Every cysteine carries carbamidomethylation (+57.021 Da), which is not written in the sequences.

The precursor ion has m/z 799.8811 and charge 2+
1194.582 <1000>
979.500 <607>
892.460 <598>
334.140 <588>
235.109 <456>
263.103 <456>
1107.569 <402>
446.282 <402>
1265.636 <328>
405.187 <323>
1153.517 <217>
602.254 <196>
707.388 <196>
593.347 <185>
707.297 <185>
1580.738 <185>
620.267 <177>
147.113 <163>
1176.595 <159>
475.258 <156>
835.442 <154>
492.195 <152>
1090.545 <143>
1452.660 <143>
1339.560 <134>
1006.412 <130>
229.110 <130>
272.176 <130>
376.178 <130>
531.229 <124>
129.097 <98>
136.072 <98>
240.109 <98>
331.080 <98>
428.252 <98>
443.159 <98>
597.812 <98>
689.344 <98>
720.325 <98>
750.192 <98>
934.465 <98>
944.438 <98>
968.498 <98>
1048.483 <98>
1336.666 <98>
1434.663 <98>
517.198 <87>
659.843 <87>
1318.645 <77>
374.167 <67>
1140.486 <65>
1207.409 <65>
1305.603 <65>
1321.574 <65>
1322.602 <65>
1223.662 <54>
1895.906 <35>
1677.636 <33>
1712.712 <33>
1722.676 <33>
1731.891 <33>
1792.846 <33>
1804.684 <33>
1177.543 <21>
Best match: DFAASQSGQNFWIK - almost certain
Elemental formula: C73H103N19O22; Calculated monoisotopic mass: 1597.7525 Da; Mass error: -3.0 ppm; Share of listed intensity explained: 67%; Bonds covered: 12 of 13; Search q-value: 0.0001; Observed mass: 1597.748 Da
Explained peaks:
1194.582 <1000> [y10]
979.500 <607> [y8]
892.460 <598> [y7]
334.140 <588> [b3]
235.109 <456> [a2]
263.103 <456> [b2]
1107.569 <402> [y9]
446.282 <402> [y3]
1265.636 <328> [y11]
405.187 <323> [unknown]
1153.517 <217> [unknown]
602.254 <196> [b6-H2O]
707.388 <196> [y5]
593.347 <185> [y4]
707.297 <185> [b7]
1580.738 <185> [unknown]
620.267 <177> [b6]
147.113 <163> [y1]
1176.595 <159> [y10-H2O]
475.258 <156> [unknown]
835.442 <154> [y6]
492.195 <152> [unknown]
1090.545 <143> [y9-NH3]
1452.660 <143> [b13]
1339.560 <134> [b12]
1006.412 <130> [b10]
229.110 <130> [unknown]
272.176 <130> [unknown]
376.178 <130> [unknown]
531.229 <124> [unknown]
129.097 <98> [unknown]
136.072 <98> [unknown]
240.109 <98> [unknown]
331.080 <98> [unknown]
428.252 <98> [unknown]
443.159 <98> [unknown]
597.812 <98> [unknown]
689.344 <98> [unknown]
720.325 <98> [unknown]
750.192 <98> [unknown]
934.465 <98> [unknown]
944.438 <98> [unknown]
968.498 <98> [unknown]
1048.483 <98> [unknown]
1336.666 <98> [y12]
1434.663 <98> [b13-H2O]
517.198 <87> [unknown]
659.843 <87> [y12-H2O²⁺]
1318.645 <77> [y12-H2O]
374.167 <67> [int ASQS]
1140.486 <65> [unknown]
1207.409 <65> [unknown]
1305.603 <65> [unknown]
1321.574 <65> [b12-H2O]
1322.602 <65> [unknown]
1223.662 <54> [unknown]
1895.906 <35> [unknown]
1677.636 <33> [unknown]
1712.712 <33> [unknown]
1722.676 <33> [unknown]
1731.891 <33> [unknown]
1792.846 <33> [unknown]
1804.684 <33> [unknown]
1177.543 <21> [y10-NH3]

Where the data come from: Sample conditions: organism: Hordeum vulgare; strain: Golden Promise; material: embryo; extract: phosphopeptide enrichment (HAMMOC, titania). The proteins were cleaved with trypsin. Run on TripleTOF 5600.